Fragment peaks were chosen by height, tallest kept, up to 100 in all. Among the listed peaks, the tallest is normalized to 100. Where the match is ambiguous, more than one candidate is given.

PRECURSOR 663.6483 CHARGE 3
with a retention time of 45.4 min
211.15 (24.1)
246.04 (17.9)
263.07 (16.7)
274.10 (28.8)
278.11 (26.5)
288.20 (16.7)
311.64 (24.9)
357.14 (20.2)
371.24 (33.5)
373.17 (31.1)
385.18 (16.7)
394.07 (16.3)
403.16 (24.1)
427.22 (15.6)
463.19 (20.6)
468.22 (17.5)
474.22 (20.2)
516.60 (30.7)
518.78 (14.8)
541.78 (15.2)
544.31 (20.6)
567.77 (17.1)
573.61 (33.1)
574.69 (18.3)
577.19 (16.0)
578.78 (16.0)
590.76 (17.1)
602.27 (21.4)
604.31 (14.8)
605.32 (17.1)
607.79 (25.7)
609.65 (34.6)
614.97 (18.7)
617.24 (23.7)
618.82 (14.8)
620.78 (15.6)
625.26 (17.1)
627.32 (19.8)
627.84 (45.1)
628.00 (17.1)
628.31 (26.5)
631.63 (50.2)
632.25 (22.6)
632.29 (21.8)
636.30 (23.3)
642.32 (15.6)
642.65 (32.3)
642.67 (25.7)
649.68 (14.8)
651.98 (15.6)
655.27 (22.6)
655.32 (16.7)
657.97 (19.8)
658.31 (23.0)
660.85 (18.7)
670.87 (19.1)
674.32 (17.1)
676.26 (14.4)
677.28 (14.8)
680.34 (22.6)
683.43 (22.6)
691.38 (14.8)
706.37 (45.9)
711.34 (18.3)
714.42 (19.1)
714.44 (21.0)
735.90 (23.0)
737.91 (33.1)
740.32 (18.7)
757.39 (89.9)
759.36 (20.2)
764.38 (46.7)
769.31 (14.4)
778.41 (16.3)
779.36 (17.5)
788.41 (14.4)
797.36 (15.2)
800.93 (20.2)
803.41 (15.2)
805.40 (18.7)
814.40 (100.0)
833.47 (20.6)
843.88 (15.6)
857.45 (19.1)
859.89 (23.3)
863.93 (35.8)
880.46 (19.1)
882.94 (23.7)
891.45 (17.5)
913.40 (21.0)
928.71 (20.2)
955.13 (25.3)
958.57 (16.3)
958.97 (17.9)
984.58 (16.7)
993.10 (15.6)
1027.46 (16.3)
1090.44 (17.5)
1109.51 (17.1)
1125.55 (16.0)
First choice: DM[+15.9949]VTDASPYLFEATEKR
Confidence in the match: probable
Mods: oxidation on M2; Molecular formula: C86H133N21O31S; Mass error: +1.7 ppm; Intensity explained: 16%; Backbone bonds with an ion: 6 of 16; Species: Bos taurus
Ions assigned: 263.07 b2, 463.19 b4, 618.82 y10-NH3^2+, 627.32 y10^2+, 642.32 p-CH4SO^3+, 642.65 p-CH4SO^3+ isotope, 657.97 p-NH3^3+, 706.37 y12^2+, 805.40 y14-H2O^2+, 814.40 y14^2+, 863.93 y15^2+, 880.46 y7

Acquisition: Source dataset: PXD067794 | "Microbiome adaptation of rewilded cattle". Sample species: Bos taurus. The study examines the gut microbiome of a herd of rewilded cattle foraging on forest plants, grasses and seaweeds, using metagenomics, metaproteomics and plant DNA sequencing. Faecal samples from one collection period were analysed by metaproteomics to see which forages are digested and how microbial functions look. Recorded for this sample: material: feces; setting: rewilded free-ranging herd, forest and coastal foraging; extract: microbial cell protein, in-gel tryptic digest. Proteins were digested with trypsin. Measured on timsTOF Pro.